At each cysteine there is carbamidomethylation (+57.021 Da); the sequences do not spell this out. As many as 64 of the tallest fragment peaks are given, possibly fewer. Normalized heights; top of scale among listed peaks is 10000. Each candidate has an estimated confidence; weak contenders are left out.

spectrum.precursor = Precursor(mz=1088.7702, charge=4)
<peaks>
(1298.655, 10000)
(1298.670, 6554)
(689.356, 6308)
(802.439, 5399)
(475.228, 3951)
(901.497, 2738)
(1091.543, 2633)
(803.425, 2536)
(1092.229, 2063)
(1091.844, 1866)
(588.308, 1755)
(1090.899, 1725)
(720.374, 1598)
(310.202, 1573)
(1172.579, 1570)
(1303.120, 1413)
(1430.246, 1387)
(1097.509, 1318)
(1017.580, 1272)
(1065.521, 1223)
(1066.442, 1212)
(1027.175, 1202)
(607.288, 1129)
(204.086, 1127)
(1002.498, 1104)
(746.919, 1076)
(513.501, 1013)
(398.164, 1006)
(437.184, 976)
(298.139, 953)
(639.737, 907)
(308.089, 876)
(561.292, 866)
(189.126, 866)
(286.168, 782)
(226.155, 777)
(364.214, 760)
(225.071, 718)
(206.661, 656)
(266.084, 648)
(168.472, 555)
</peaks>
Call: unidentified

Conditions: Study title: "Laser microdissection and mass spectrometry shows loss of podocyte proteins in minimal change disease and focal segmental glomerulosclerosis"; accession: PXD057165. Derived from Homo sapiens. Conditions of this sample: material: kidney glomeruli (laser-microdissected, FFPE biopsy); clinical group: primary focal segmental glomerulosclerosis. The digestion used trypsin. The spectra were recorded on Q Exactive.